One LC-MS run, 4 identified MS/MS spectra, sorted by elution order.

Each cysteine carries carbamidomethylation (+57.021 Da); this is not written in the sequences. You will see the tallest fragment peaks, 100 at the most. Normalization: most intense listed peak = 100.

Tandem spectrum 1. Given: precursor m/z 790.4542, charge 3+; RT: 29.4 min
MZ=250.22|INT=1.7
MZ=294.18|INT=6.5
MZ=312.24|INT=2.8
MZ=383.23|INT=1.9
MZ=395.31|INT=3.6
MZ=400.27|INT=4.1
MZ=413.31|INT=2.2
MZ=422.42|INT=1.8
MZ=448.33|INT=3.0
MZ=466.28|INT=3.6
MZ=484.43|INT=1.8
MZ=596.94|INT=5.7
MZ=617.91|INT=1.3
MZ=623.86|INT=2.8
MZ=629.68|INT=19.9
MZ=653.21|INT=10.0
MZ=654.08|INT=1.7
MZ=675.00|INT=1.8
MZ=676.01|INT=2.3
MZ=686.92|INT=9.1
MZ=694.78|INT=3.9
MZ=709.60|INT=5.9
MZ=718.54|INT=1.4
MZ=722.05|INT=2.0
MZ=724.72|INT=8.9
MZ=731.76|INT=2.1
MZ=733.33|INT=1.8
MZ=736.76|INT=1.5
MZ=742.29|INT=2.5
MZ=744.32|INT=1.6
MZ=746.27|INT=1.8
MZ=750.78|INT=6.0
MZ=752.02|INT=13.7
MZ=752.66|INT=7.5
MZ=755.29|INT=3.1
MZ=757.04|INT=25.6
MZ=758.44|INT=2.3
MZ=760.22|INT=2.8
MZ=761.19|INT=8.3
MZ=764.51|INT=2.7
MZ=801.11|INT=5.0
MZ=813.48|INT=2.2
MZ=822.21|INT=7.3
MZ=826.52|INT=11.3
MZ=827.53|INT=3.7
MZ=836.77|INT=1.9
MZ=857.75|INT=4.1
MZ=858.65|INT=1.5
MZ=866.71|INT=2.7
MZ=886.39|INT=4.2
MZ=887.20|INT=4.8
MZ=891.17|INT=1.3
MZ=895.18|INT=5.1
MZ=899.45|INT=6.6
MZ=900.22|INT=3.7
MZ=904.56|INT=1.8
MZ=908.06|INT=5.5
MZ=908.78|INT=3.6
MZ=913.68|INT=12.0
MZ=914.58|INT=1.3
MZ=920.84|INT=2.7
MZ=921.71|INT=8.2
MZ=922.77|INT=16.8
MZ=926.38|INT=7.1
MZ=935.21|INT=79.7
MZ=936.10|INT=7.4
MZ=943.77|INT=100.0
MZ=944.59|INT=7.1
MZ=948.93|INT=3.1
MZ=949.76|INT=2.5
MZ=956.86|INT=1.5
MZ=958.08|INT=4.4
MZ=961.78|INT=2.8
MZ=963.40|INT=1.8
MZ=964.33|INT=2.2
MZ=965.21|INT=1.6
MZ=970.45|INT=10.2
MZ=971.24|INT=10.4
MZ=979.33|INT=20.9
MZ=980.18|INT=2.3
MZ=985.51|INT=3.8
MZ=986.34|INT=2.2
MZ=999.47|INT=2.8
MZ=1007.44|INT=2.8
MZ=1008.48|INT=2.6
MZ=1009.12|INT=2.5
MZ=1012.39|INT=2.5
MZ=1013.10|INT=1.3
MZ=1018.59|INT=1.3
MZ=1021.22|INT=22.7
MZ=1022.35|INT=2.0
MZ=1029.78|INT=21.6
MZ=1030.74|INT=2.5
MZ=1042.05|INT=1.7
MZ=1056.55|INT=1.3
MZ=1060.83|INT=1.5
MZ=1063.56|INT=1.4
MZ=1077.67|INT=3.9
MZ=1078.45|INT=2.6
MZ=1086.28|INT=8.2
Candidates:
1. TPLTAPGGGIGLRPIRPVTERPGG (probable, 85%)
2. none of these (unlikely, 15%)
Molecular formula: C104H177N33O30
Precursor error: +2.9 ppm
Bonds covered: 9 of 23
Source protein: Bifunctional pilus assembly protein PilQ/type II secretion pathway protein D (pilQ, A0A5M3T0T7)
Protein positions: 524-547
Precursor neutral mass: 2368.341 Da
Specificity: one end was not made by the enzyme
Peaks accounted for: [(866.71, "y17++"), (895.18, "y18++"), (943.77, "y19++"), (629.68, "y19+++"), (979.33, "y20++"), (653.21, "y20+++"), (1029.78, "y21++"), (686.92, "y21+++"), (1086.28, "y22++"), (757.04, "y23+++"), (312.24, "b3"), (413.31, "b4"), (752.66, "b9"), (922.77, "b11"), (970.45, "y20-H2O++"), (724.72, "y13++ or y22+++")]

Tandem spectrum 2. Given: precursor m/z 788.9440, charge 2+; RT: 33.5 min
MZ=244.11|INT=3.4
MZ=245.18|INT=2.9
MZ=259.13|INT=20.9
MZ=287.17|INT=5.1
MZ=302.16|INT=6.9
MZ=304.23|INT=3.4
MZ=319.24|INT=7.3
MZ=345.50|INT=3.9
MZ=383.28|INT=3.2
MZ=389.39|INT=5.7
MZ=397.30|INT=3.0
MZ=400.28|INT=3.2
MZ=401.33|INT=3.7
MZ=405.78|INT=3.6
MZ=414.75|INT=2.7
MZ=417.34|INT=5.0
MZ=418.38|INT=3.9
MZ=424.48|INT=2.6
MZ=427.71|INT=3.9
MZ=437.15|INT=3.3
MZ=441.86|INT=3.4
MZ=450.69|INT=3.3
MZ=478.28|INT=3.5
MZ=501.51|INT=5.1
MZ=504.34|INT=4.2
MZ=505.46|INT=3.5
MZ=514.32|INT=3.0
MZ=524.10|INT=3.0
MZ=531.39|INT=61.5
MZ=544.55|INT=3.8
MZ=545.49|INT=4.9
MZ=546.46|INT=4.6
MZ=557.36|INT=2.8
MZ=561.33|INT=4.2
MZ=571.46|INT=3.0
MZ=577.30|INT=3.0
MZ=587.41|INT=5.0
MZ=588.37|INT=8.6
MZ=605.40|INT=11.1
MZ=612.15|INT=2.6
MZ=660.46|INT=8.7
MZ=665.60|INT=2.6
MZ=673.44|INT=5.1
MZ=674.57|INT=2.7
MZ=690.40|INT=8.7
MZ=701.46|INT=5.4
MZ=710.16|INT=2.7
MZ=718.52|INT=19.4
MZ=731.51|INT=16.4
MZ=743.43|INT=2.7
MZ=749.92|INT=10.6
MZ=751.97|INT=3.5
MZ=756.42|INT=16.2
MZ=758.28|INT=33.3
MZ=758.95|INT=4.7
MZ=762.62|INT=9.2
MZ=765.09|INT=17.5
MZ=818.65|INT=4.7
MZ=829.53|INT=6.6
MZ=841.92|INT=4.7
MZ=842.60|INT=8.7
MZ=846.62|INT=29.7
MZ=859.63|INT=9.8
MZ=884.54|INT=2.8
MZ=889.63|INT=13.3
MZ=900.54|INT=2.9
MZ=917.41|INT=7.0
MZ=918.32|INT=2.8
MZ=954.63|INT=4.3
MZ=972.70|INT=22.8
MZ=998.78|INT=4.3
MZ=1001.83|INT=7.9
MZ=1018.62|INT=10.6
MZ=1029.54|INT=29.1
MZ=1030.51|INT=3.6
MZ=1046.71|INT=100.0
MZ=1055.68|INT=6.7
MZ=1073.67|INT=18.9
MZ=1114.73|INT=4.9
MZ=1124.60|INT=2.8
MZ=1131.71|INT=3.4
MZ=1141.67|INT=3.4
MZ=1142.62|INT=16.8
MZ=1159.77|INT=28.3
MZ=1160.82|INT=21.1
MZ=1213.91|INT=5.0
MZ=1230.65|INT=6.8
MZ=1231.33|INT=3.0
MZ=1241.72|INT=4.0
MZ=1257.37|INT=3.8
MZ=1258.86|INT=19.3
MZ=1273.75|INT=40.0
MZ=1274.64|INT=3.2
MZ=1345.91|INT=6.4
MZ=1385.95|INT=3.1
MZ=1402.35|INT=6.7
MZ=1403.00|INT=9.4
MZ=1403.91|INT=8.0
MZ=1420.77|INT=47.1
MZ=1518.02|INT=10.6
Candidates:
1. RFLSTLQAQ(+0.98)IVSGR (confident, 99%)
Molecular formula: C69H117N21O21
Precursor error: +0.1 ppm
Bonds covered: 13 of 13
Source protein: Bifunctional pilus assembly protein PilQ/type II secretion pathway protein D (pilQ, A0A5M3T0T7)
Protein positions: 584-597
Precursor neutral mass: 1575.873 Da
Peaks accounted for: [(319.24, "y3"), (418.38, "y4"), (531.39, "y5"), (660.46, "y6"), (731.51, "y7"), (859.63, "y8"), (972.70, "y9"), (1073.67, "y10"), (1273.75, "y12"), (1420.77, "y13"), (304.23, "b2"), (417.34, "b3"), (504.34, "b4"), (605.40, "b5"), (718.52, "b6"), (846.62, "b7"), (1046.71, "b9"), (1159.77, "b10"), (1258.86, "b11"), (1345.91, "b12"), (1403.00, "b13"), (401.33, "y4-NH3"), (842.60, "y8-NH3"), (954.63, "y9-H2O"), (1055.68, "y10-H2O"), (287.17, "b2-NH3"), (587.41, "b5-H2O"), (588.37, "b5-NH3"), (701.46, "b6-NH3"), (829.53, "b7-NH3"), (900.54, "b8-NH3"), (1141.67, "b10-H2O"), (1241.72, "b11-NH3"), (1385.95, "b13-NH3"), (389.39, "a3"), (818.65, "a7"), (889.63, "a8"), (1274.64, "y12 M+1")]

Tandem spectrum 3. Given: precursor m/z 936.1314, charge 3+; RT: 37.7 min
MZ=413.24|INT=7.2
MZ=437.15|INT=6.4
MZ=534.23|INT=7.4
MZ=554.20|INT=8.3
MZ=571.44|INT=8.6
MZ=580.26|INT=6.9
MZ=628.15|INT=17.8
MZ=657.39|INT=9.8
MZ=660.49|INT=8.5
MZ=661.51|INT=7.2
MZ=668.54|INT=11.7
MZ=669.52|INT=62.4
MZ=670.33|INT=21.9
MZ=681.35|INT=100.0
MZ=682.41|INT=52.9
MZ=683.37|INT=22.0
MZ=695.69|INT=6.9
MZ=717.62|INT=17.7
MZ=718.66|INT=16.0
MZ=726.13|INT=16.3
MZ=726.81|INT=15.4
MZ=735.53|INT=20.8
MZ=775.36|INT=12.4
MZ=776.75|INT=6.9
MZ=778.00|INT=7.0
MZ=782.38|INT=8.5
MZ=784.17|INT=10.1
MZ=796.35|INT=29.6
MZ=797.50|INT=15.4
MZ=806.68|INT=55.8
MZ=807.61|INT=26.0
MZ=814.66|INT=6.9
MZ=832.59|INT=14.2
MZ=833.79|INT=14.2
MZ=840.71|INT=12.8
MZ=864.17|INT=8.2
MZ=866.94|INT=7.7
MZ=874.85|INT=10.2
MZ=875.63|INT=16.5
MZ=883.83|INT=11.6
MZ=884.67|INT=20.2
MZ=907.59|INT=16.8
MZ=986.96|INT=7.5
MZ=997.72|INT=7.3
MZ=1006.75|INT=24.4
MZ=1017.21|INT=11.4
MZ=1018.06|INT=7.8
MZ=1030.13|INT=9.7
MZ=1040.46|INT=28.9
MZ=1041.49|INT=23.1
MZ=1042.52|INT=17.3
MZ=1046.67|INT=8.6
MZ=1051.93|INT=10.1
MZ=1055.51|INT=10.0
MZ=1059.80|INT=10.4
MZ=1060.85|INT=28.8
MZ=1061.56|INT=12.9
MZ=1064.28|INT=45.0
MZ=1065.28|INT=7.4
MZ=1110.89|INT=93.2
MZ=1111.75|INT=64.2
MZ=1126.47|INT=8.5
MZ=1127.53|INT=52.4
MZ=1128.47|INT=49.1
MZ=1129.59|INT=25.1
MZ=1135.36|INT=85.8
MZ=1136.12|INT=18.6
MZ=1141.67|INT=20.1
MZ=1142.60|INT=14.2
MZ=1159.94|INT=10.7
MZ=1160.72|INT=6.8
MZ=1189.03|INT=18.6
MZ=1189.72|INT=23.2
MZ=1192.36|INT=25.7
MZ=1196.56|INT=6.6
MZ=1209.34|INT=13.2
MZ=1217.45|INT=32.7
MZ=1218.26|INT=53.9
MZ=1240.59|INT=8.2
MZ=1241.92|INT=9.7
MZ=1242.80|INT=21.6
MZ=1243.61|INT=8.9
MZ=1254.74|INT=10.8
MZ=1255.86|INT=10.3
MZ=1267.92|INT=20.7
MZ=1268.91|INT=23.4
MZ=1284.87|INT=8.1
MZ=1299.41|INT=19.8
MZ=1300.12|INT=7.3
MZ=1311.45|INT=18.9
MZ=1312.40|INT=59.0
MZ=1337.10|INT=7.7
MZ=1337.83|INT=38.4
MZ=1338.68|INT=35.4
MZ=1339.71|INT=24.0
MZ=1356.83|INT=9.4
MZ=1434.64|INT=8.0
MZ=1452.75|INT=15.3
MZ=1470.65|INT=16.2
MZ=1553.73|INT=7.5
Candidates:
1. GQSTGGVTSRPIITNPLSTQ(+0.98)EPFFDR (probable, 85%)
2. none of these (unlikely, 15%)
Molecular formula: C122H192N34O42
Precursor error: -7.5 ppm
Bonds covered: 14 of 25
Source protein: Bifunctional pilus assembly protein PilQ/type II secretion pathway protein D (pilQ, A0A5M3T0T7)
Protein positions: 493-518
Precursor neutral mass: 2805.372 Da
Peaks accounted for: [(437.15, "y3"), (681.35, "y5"), (1040.46, "y8"), (1127.53, "y9"), (1240.59, "y10"), (1337.83, "y11"), (776.75, "y13++"), (833.79, "y14++"), (1110.89, "y19++"), (1189.03, "y21++"), (1217.45, "y22++"), (1267.92, "y23++"), (1311.45, "y24++"), (775.36, "b9"), (1141.67, "b12"), (571.44, "b12++"), (1254.74, "b13"), (628.15, "b13++"), (735.53, "b15++"), (784.17, "b16++"), (840.71, "b17++"), (1434.64, "y12-NH3"), (413.24, "b5-H2O"), (669.52, "y11++ or b14-H2O++"), (682.41, "y5 M+1"), (1041.49, "y8 M+1"), (1142.60, "b12 M+1"), (1255.86, "b13 M+1"), (1338.68, "y11 M+1")]

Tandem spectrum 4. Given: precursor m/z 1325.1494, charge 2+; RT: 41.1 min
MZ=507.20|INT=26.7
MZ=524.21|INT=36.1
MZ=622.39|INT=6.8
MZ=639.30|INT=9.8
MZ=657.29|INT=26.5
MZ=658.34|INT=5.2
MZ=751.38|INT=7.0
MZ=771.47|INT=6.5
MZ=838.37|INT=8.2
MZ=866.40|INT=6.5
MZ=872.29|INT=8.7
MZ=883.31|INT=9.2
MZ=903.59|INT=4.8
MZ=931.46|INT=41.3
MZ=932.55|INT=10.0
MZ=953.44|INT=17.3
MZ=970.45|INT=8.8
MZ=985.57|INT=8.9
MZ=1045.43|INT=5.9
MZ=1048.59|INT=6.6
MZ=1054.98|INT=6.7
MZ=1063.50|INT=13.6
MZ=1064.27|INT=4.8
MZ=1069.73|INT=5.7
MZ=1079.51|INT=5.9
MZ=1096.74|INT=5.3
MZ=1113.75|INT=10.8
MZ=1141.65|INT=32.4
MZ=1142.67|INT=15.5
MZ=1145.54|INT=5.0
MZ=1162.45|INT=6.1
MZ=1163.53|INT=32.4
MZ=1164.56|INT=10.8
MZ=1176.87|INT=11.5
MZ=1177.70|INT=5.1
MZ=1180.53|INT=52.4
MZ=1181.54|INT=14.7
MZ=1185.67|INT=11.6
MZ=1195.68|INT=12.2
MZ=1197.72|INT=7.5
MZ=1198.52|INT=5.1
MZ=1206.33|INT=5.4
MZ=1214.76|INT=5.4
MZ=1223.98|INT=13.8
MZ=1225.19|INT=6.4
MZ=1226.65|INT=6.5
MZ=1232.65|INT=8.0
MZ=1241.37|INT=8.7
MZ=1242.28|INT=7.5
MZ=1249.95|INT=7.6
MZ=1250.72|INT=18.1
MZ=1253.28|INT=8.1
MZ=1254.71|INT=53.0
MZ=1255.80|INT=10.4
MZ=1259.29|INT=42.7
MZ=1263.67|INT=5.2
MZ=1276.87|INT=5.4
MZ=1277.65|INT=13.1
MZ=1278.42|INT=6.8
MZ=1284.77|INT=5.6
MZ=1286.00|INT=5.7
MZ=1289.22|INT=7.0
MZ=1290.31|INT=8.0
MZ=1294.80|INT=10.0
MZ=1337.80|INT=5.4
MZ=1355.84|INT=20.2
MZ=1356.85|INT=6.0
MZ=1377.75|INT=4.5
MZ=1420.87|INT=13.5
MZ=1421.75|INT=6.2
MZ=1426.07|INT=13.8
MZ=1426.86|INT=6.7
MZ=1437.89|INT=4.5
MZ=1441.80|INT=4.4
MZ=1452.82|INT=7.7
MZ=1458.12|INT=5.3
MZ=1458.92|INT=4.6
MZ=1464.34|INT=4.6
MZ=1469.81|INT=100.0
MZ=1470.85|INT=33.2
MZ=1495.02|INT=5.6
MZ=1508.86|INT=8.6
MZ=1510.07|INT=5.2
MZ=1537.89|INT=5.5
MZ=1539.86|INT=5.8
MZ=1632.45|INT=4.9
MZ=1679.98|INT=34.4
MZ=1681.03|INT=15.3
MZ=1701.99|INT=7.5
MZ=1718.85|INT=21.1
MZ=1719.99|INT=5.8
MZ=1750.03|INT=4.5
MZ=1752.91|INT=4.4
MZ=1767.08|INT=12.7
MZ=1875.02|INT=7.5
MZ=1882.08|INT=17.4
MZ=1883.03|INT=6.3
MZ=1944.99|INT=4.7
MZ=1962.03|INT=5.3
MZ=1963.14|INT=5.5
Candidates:
1. GQSTGGVTSRPIITNPLSTQEPFFD (probable, 90%)
Molecular formula: C116H181N31O40
Precursor error: -9.0 ppm
Bonds covered: 10 of 24
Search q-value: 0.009
Source protein: Bifunctional pilus assembly protein PilQ/type II secretion pathway protein D (pilQ, A0A5M3T0T7)
Protein positions: 493-517
Precursor neutral mass: 2648.284 Da
Specificity: one end was not made by the enzyme
Peaks accounted for: [(883.31, "y7"), (970.45, "y8"), (1180.53, "y10"), (1294.80, "y11"), (1508.86, "y13"), (1718.85, "y15"), (1875.02, "y16"), (1962.03, "y17"), (1232.65, "y23++"), (931.46, "b10"), (1141.65, "b12"), (1254.71, "b13"), (1355.84, "b14"), (1469.81, "b15"), (1679.98, "b17"), (1767.08, "b18"), (507.20, "y4-H2O"), (866.40, "y7-NH3"), (953.44, "y8-NH3"), (1163.53, "y10-NH3"), (1277.65, "y11-NH3"), (1377.75, "y12-H2O"), (1944.99, "y17-NH3"), (1337.80, "b14-H2O"), (1452.82, "b15-NH3"), (1750.03, "b18-NH3"), (903.59, "a10"), (1441.80, "a15"), (932.55, "b10 M+1"), (1142.67, "b12 M+1"), (1164.56, "y10-NH3 M+1"), (1181.54, "y10 M+1"), (1255.80, "b13 M+1"), (1356.85, "b14 M+1"), (1470.85, "b15 M+1"), (1681.03, "b17 M+1"), (1719.99, "y15 M+1"), (1963.14, "y17 M+1")]

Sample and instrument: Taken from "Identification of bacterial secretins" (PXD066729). Conditions of this sample: organism: Limnospira platensis (Arthrospira platensis); material: cell envelope. Enzyme used for proteolysis: trypsin. Instrument = LTQ Orbitrap Elite; fragmentation = CID. Expect fragment mass errors of up to 0.5 m/z.